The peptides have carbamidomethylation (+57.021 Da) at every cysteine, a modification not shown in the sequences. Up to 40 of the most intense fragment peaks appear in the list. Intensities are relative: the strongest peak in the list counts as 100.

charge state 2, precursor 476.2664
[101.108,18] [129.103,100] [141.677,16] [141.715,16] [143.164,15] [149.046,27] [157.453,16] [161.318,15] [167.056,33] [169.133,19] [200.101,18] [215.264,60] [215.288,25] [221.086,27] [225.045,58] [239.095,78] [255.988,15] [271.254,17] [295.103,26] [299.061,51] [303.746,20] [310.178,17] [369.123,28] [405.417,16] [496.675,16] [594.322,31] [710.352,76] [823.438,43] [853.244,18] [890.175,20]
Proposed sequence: KLSFETAR (prob. 90%)
Molecular formula: C42H70N12O13; Explained intensity: 15%; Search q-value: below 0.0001; Taxon: Mycobacterium tuberculosis; Observed mass: 950.518 Da; Residues the ladder does not order: S3-R8
What each peak is: 710.352 (y6), 823.438 (y7), 101.108 (a1)

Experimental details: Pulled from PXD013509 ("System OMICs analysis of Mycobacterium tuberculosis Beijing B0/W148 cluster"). Sample: Mycobacterium tuberculosis. Recorded for this sample: material: cells; medium: Middlebrook 7H9 with OADC; extract: whole-cell lysate, in-gel trypsin digest. enzyme=trypsin. Measured on Q Exactive.